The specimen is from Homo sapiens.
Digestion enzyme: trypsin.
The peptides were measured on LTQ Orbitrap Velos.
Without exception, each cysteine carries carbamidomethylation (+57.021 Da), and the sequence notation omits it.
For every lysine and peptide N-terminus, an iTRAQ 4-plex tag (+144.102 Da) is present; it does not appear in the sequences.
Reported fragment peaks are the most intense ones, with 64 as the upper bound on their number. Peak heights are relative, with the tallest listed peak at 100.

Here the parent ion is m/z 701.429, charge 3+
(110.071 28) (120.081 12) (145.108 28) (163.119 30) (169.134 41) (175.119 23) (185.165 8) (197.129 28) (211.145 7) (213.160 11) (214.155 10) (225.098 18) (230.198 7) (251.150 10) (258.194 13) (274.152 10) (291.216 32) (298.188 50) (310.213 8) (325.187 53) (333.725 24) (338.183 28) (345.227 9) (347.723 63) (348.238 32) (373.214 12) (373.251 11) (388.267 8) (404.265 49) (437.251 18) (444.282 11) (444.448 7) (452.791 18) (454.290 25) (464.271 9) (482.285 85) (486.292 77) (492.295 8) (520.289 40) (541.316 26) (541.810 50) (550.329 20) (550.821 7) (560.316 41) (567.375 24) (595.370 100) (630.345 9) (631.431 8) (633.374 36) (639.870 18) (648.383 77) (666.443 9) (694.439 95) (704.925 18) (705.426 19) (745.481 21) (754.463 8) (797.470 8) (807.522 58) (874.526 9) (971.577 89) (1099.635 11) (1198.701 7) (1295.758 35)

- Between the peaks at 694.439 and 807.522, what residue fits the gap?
  They sit 113.083 apart, and that matches leucine or isoleucine (L/I) (residue mass 113.084).

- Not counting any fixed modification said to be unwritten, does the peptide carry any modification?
  No modifications to list.

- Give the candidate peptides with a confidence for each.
  ISHLVLPVQPENALKR, firm

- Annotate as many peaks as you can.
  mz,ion
175.119,y1
745.481,y5
874.526,y6
971.577,y7
486.292,y7 2+
1099.635,y8
1198.701,y9
1295.758,y10
648.383,y10 2+
704.925,y11 2+
754.463,y12 2+
258.194,b1
345.227,b2
482.285,b3
595.370,b4
298.188,b4 2+
694.439,b5
347.723,b5 2+
807.522,b6
404.265,b6 2+
452.791,b7 2+
541.316,y8-H2O 2+
541.810,y8-NH3 2+
639.870,y10-NH3 2+
464.271,b3-H2O
230.198,a1
454.290,a3
567.375,a4
666.443,a5
169.134,int PV-CO
185.165,int LV-CO
197.129,int PV
211.145,int LP
213.160,int LV
225.098,int SH
251.150,int HL
310.213,int VLP
325.187,int PVQ
338.183,int SHL
437.251,int SHLV
797.470,int PENALK
110.071,imm. H
145.108,cleaved tag
705.426,y11 2+ isotope

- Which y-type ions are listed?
  y1, y5, y6, y7, y8, y9, y10, y11 and y12.

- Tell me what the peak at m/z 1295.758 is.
  That's y10 at m/z 1295.758, in other words the last 10 residues (PVQPENALKR), charge 1+.

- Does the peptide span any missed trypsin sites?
  n = 1; after K15.

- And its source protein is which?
  Torsin-1A-interacting protein 1 (TOR1AIP1, Q5JTV8), residues 564 to 579.